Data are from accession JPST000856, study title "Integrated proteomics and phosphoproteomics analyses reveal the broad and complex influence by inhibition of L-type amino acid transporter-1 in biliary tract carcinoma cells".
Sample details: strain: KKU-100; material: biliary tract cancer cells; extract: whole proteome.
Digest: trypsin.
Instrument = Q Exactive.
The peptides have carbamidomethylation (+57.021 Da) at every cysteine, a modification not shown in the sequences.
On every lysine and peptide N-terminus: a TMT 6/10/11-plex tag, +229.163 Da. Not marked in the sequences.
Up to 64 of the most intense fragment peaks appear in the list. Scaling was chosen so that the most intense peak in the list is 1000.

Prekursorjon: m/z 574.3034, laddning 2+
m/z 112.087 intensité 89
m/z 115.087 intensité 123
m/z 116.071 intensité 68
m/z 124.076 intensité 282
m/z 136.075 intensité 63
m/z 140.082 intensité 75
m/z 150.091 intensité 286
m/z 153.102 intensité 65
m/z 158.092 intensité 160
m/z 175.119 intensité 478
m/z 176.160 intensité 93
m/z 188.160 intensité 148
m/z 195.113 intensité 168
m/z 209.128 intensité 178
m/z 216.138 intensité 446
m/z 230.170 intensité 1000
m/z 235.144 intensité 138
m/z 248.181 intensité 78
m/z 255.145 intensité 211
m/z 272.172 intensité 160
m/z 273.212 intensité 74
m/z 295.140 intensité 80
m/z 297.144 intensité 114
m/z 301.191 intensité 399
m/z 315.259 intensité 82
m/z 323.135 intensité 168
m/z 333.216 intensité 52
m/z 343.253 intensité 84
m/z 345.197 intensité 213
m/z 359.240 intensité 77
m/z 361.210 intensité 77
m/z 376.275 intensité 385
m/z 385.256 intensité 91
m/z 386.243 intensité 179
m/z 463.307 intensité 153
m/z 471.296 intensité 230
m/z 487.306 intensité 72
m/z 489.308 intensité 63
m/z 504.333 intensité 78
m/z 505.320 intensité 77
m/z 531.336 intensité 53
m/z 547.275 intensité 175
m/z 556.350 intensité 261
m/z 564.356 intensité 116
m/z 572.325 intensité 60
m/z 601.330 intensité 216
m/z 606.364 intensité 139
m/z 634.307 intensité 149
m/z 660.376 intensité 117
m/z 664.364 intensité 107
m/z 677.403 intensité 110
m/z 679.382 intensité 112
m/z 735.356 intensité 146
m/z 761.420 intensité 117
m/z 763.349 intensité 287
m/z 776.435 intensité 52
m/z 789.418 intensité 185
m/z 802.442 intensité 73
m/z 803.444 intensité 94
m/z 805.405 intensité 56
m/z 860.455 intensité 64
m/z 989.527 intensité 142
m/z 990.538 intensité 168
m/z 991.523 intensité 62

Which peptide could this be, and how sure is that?
MADSEIPR (confidence 99%)

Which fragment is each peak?
230.170: cleaved tag; 175.119: y1; 763.349: b5; 601.330: y5; 255.145: y2-NH3; 547.275: b3; 158.092: y1-NH3; 272.172: y2; 634.307: b4; 735.356: a5; 385.256: y3; 112.087: imm(R-NH3); 361.210: b1; 333.216: a1
Probably co-isolated: ISTEEAIR (2+), giving 359.240: y3; 531.336: b3; 660.376: b4; 789.418: b5; 805.405: y7; 860.455: b6